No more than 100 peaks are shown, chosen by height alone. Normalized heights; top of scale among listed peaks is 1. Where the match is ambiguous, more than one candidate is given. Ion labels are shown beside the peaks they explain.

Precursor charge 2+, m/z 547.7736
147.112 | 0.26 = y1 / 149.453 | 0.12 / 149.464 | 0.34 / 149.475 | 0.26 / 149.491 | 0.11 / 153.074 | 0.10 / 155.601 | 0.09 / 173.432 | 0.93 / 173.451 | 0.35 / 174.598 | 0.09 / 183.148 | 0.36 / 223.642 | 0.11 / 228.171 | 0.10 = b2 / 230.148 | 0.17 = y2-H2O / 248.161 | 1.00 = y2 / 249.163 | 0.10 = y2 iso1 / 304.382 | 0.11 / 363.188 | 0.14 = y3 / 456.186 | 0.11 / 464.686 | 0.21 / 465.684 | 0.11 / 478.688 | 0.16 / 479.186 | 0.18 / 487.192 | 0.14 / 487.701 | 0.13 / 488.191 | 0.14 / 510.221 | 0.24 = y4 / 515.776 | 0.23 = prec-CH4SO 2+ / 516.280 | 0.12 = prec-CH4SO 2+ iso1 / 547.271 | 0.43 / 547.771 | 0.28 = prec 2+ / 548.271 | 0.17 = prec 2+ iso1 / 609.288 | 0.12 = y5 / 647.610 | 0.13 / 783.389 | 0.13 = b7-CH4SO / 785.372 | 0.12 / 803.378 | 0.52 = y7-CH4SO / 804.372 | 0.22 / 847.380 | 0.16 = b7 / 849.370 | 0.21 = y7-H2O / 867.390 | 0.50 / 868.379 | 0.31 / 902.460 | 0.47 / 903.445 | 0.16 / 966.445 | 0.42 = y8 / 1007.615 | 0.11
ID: KVEEVM[Oxidation]DTK - near certain
Modified residues: oxidation on M6
Cleavages seen: 7 of 8
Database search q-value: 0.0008
Protein's organism: Clostridioides difficile
Order not shown by the fragments: none

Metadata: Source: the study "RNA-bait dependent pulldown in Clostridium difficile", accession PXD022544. The sample material stems from Clostridioides difficile 630. Sample conditions: strain: 630; material: cell lysate; extract: RNA-bait pull-down eluate (streptavidin beads). Protease used: trypsin. Instrument: Orbitrap Fusion; fragmentation: HCD.